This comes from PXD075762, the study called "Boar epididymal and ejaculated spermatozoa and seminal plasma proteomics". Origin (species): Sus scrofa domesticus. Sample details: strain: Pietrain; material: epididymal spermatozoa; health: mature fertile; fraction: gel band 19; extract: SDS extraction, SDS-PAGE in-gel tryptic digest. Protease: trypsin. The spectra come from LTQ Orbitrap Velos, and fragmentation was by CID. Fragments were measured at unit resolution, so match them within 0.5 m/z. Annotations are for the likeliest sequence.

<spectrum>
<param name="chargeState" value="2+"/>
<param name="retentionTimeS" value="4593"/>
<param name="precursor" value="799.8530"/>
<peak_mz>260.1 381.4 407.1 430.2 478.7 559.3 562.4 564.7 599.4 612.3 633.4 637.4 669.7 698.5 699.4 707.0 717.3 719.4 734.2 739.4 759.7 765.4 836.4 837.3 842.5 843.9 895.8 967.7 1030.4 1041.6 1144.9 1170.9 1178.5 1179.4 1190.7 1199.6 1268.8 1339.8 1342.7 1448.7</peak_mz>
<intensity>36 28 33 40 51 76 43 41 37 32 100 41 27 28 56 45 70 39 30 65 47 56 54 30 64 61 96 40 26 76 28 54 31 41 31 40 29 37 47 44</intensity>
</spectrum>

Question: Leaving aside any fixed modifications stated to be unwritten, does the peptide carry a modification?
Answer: Yes; acetylation on the N-terminus, carbamidomethylation on C1 and carbamidomethylation on C9.

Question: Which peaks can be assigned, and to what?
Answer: 260.1 -> y2, 430.2 -> b3, 559.3 -> b4, 562.4 -> y5, 633.4 -> y6, 1179.4 -> b9-H2O, 1268.8 -> y11

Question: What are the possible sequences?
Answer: (ac)-C(cam)QVEFEMAC(cam)AAIK
Posterior probability: 0.99
Also possible: none close

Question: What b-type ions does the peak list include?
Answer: b3 and b4.